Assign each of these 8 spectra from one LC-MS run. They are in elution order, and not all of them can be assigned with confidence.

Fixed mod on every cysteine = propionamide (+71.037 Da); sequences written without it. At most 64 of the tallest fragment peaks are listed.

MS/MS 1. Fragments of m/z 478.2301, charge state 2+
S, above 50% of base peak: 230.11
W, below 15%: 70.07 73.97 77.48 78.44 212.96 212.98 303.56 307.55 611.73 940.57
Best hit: unidentified

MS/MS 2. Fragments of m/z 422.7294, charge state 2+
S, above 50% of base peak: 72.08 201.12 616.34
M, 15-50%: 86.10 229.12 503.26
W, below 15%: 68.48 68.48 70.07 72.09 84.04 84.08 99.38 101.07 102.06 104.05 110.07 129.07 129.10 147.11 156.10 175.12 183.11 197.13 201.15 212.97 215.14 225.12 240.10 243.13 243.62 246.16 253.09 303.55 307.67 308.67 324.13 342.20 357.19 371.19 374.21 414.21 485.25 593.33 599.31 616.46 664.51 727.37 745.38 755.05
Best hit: VEIEQAR
Confidence in the match: 95%
Precursor mass error: -0.9 ppm
Labelled peaks: 72.08 = V immonium; 84.04 = E-H2O immonium; 86.10 = L/I immonium; 101.07 = Q immonium; 102.06 = E immonium; 175.12 = y1; 201.12 = a2; 215.14 = internal-EI-CO; 225.12 = internal-EI-H2O; 229.12 = b2; 243.13 = internal-EI; 243.62 = y4-NH3++; 246.16 = y2; 308.67 = y5++; 342.20 = b3; 357.19 = y3-NH3; 371.19 = internal-IEQ; 374.21 = y3; 485.25 = y4-H2O; 503.26 = y4; 616.34 = y5; 727.37 = y6-H2O; 745.38 = y6

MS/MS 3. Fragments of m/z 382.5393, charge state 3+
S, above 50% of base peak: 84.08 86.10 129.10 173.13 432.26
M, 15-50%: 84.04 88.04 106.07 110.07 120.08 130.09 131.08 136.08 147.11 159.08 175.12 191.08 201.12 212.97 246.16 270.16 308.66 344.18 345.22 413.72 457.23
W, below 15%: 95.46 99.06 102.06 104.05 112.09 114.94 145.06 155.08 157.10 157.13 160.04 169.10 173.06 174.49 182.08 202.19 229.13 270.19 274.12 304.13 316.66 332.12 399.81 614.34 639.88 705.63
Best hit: unidentified

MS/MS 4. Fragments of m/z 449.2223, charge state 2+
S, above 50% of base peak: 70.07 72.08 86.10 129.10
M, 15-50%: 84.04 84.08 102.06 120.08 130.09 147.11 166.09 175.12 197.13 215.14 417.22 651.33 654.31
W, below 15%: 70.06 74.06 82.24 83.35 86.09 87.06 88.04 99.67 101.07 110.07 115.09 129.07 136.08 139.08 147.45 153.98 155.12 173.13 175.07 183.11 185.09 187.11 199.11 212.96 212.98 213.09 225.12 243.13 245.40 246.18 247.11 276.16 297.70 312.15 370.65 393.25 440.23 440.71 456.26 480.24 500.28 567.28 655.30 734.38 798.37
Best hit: VM[Oxidation]EEFVK
Confidence in the match: 80%
Other possibilities: ELSSGFEK selected as M+1 - 10%
More than one peptide fits the precursor and some of the fragments.
Labelled peaks (top candidate): 72.08 = V immonium; 84.04 = E-H2O immonium; 84.08 = K-NH3 immonium; 102.06 = E immonium; 120.08 = F immonium; 129.10 = y1-H2O; 130.09 = y1-NH3; 147.11 = y1; 183.11 = b2-CH4SO; 246.18 = y2; 247.11 = b2; 312.15 = b3-CH4SO; 393.25 = y3; 417.22 = precursor-CH4SO++; 440.71 = precursor-NH3++; 651.33 = y5; 798.37 = y6

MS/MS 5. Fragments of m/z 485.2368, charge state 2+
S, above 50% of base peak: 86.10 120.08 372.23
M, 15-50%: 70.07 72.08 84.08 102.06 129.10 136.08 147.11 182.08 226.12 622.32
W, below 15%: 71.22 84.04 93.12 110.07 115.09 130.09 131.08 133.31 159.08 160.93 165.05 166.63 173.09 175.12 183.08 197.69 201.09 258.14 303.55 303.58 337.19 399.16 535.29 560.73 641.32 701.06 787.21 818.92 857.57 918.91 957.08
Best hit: EAFSYPQK
Confidence in the match: 90%
Precursor mass error: -1.3 ppm
Labelled peaks: 70.07 = P immonium; 84.04 = E-H2O immonium; 84.08 = K-NH3 immonium; 102.06 = a1; 120.08 = F immonium; 129.10 = y1-H2O; 130.09 = y1-NH3; 136.08 = Y immonium; 147.11 = y1; 173.09 = a2; 183.08 = b2-H2O; 201.09 = b2; 226.12 = internal-PQ; 258.14 = y2-NH3; 372.23 = y3; 535.29 = y4; 622.32 = y5

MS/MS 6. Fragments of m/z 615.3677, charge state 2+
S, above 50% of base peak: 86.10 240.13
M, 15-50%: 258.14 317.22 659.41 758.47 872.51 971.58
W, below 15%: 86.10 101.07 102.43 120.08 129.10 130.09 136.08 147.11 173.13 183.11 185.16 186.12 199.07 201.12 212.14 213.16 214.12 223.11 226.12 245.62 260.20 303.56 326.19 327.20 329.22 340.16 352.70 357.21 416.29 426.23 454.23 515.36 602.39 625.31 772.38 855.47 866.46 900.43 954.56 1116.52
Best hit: unassigned
A peptide near this m/z would explain some peaks: GSIVNVGSVVGLK [z=2] - 147.11 = y1; 258.14 = b3; 260.20 = y2; 317.22 = y3; 357.21 = b4; 416.29 = y4; 515.36 = y5; 602.39 = y6; 659.41 = y7; 758.47 = y8; 872.51 = y9

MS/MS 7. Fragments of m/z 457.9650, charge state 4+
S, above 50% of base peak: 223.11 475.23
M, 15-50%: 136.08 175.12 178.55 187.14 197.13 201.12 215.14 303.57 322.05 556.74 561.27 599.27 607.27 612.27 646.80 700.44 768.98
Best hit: no peptide assigned

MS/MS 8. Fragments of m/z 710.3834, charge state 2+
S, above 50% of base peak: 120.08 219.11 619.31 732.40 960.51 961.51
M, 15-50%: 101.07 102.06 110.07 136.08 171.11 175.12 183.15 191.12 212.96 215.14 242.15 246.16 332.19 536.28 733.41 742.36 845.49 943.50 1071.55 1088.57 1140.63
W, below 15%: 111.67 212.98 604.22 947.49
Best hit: not identified

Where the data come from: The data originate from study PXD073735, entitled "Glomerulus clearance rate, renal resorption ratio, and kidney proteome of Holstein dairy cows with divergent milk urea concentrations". The sample material stems from Bos taurus. The sample: strain: German Holstein; material: kidney cortex and medulla; medium: total mixed ration, 15% crude protein. The digesting enzyme was trypsin. The experiment used Q Exactive HF as its mass spectrometer.